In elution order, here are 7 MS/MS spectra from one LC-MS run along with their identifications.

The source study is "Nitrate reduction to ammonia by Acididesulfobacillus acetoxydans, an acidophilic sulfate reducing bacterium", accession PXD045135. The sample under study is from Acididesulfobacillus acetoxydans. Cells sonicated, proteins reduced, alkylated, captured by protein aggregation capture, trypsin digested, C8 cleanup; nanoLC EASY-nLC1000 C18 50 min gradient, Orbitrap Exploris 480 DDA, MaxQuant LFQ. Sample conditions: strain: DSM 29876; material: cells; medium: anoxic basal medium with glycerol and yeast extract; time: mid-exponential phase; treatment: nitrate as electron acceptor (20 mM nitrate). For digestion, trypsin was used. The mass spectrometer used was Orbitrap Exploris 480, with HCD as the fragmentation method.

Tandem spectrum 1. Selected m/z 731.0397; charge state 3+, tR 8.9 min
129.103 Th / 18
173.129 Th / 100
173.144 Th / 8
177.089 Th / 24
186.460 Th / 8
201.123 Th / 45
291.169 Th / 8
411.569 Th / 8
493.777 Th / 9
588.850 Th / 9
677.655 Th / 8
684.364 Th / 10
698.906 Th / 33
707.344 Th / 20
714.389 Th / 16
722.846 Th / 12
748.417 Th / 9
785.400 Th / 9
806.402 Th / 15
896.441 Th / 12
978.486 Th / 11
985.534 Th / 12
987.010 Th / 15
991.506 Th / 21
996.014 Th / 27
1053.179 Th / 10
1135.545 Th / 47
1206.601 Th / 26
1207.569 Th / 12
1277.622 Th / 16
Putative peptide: TVTVKEQQAAGSGQVRESGTSA
Conf.: strong
PTMs: none; Molecular formula: C88H151N29O36; Precursor mass error: +4.4 ppm; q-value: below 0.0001
Assignments: 173.13 is a2 | 1135.55 is y12 | 201.12 is b2 | 996.01 is y20²⁺ | 1206.60 is y13 | 177.09 is y2 | 991.51 is y10 | 707.34 is y7 | 1277.62 is y14 | 806.40 is y8 | 987.01 is y20-H2O²⁺ | 985.53 is b9 | 684.36 is b14-H2O²⁺

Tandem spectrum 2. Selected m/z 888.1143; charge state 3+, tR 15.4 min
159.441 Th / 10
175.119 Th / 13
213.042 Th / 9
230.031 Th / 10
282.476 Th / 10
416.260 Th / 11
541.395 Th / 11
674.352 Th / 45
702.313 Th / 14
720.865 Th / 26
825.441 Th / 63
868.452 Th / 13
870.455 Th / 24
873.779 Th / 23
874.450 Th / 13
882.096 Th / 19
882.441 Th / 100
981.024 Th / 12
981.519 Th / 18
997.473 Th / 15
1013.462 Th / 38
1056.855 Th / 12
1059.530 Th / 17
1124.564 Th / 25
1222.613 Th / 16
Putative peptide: REESAEPVDLTGRPISNHEELQR
Conf.: strong
PTMs: none; Molecular formula: C110H180N36O41; Precursor mass error: +3.9 ppm; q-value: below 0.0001
Assignments: 882.44 is p-NH3³⁺ | 825.44 is y14²⁺ | 674.35 is y5 | 1013.46 is b9 | 720.87 is b13²⁺ | 1124.56 is y20²⁺ | 882.10 is p-H2O³⁺ | 981.52 is y17²⁺ M+1 | 1059.53 is b19²⁺ | 1222.61 is y10 | 702.31 is b6 | 175.12 is y1 | 874.45 is y15-NH3²⁺ | 981.02 is y17²⁺ | 416.26 is y3

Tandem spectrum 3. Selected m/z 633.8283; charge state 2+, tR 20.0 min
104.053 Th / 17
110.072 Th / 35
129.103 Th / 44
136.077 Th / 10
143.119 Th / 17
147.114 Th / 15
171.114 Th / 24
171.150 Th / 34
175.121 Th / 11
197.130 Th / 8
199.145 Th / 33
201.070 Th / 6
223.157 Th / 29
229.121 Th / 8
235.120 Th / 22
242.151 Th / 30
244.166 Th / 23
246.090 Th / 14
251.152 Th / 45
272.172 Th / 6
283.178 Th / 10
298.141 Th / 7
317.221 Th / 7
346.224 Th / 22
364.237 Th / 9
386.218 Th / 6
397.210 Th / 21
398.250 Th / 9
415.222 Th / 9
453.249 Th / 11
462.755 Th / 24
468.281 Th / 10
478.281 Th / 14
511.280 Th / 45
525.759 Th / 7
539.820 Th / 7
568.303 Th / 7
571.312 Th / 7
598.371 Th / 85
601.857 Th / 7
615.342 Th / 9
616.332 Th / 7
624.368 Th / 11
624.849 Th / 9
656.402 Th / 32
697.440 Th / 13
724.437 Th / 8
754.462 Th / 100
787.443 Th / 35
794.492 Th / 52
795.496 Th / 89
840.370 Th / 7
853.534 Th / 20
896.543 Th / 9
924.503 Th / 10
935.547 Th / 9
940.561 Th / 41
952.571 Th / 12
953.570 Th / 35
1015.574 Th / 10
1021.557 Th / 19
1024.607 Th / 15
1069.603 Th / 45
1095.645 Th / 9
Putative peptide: MNPHMPLEGLK
Conf.: very strong
PTMs: none; Molecular formula: C55H91N15O15S2; Precursor mass error: +12.6 ppm; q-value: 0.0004
Assignments: 511.28 is y9²⁺ | 129.10 is y1-H2O | 787.44 is y7 | 110.07 is H immonium | 656.40 is y6 | 462.76 is y8²⁺ | 1021.56 is y9 | 104.05 is M immonium | 147.11 is y1 | 246.09 is b2 | 924.50 is y8 | 317.22 is y3 | 568.30 is y10²⁺
Probable second peptide in the scan: VVESVGVPVQVR/2 at m/z 634.38, with 175.12 is y1 | 199.15 is b2 | 415.22 is b4 | 571.31 is b6 | 598.37 is y5 | 697.44 is y6 | 754.46 is y7 | 853.53 is y8 | 940.56 is y9 | 1069.60 is y10

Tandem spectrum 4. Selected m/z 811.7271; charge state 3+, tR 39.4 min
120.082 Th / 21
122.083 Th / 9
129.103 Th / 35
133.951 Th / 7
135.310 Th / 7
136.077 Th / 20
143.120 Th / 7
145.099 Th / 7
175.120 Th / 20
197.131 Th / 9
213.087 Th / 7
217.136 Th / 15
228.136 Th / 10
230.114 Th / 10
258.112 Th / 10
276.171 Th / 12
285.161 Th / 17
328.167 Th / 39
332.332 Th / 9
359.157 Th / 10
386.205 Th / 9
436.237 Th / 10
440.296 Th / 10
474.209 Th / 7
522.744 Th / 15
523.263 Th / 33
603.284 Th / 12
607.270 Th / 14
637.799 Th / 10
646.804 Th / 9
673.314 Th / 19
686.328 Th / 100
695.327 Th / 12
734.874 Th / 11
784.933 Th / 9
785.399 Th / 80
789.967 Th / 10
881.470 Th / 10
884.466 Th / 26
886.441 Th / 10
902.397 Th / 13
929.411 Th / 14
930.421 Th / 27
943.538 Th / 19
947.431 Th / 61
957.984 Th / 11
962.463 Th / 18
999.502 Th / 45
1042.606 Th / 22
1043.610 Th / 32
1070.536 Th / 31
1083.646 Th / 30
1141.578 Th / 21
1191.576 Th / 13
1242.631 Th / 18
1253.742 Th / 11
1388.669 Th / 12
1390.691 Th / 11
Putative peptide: QGVTFQNGDPFTAADVVYSFNR
Conf.: very strong
PTMs: none; Molecular formula: C109H157N29O35; Precursor mass error: +8.1 ppm; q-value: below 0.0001
Assignments: 686.33 is y5 | 785.40 is y6 | 947.43 is b9 | 999.50 is y8 | 523.26 is y4 | 1070.54 is y9 | 930.42 is b9-NH3 | 884.47 is y7 | 1141.58 is y10 | 120.08 is F immonium | 136.08 is Y immonium | 175.12 is y1 | 1242.63 is y11 | 285.16 is b3 | 929.41 is b9-H2O | 1191.58 is b11 | 603.28 is int PFTAAD | 734.87 is y13-H2O²⁺ | 258.11 is int AAD | 359.16 is int TAAD | 436.24 is y3 | 386.21 is b4 | 213.09 is int DP
Probable second peptide in the scan: VLVRVDFNVPLSEGGQITDDTR/3 at m/z 810.77, with 276.17 is y2 | 607.27 is y5 | 943.54 is b8 | 962.46 is y9 | 1388.67 is y13

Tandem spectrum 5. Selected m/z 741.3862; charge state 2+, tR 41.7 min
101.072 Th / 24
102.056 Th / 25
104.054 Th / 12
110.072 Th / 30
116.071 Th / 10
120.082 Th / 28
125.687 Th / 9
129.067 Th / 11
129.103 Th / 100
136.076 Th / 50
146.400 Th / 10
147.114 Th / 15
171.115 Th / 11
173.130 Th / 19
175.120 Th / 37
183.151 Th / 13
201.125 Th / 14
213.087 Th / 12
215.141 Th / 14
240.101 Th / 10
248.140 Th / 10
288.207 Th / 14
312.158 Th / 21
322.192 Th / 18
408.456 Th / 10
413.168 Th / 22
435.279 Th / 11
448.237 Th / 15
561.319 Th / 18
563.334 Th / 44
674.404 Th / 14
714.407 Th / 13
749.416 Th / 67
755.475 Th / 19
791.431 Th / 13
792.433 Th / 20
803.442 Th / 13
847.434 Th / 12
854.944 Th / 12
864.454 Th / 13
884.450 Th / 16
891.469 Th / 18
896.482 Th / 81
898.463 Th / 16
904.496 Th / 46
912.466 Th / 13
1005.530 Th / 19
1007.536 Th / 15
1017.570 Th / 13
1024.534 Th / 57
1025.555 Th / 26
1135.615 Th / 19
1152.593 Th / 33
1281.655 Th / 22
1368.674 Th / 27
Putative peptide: ISEQQFWQLFR
Conf.: very strong
PTMs: none; Molecular formula: C70H100N18O18; Precursor mass error: +7.8 ppm; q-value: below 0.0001
Assignments: 896.48 is y6 | 749.42 is y5 | 1024.53 is y7 | 563.33 is y4 | 175.12 is y1 | 1152.59 is y8 | 120.08 is F immonium | 1368.67 is y10 | 102.06 is E immonium | 101.07 is Q immonium | 1281.66 is y9 | 312.16 is b3-H2O | 173.13 is a2 | 322.19 is y2 | 1007.54 is y7-NH3 | 201.13 is b2 | 435.28 is y3
Probable second peptide in the scan: KYKADSVPDEAITELLMAAR/3 at m/z 741.06, with 448.24 is y4 | 561.32 is y5 | 674.40 is y6 | 792.43 is b7 | 904.50 is y8

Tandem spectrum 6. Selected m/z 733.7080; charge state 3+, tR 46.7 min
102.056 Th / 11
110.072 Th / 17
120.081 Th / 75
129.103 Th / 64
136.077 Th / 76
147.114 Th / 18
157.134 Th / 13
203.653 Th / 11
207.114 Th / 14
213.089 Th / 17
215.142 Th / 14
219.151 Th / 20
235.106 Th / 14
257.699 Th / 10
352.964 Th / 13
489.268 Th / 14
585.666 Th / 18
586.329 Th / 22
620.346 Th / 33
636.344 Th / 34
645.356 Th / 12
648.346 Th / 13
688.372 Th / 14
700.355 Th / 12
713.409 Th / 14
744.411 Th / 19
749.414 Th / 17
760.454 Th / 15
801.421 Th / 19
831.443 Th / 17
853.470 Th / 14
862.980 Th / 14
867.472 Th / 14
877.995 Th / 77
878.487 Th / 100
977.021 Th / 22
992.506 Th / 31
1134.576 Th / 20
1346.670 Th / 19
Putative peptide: YASLATVFPDAADQLFEAAAK
Conf.: strong
PTMs: none; Molecular formula: C101H151N23O32; Precursor mass error: +5.7 ppm; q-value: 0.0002
Assignments: 136.08 is Y immonium | 120.08 is F immonium | 129.10 is y1-H2O | 636.34 is y6 | 992.51 is y9 | 1134.58 is y11 | 1346.67 is y13 | 147.11 is y1 | 749.41 is y7 | 207.11 is a2 | 489.27 is y5 | 235.11 is b2 | 688.37 is b7-H2O | 102.06 is E immonium

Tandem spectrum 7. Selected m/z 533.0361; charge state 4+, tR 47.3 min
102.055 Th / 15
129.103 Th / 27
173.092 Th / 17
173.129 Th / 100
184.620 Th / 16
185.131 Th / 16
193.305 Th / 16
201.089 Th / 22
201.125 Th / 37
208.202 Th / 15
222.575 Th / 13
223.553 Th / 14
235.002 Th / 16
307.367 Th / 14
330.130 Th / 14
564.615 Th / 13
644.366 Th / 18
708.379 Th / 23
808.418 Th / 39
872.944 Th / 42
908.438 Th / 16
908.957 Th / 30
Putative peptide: SLLAEAEEAYAKLTAHFHK
Conf.: strong
PTMs: none; Molecular formula: C97H149N25O29; Precursor mass error: +9.4 ppm; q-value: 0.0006
Assignments: 173.13 is a2 | 872.94 is y15²⁺ | 808.42 is y14²⁺ | 201.13 is b2 | 129.10 is y1-H2O | 708.38 is y12²⁺ | 201.09 is int AE | 173.09 is int TA | 185.13 is int LA | 102.06 is E immonium | 330.13 is int EAE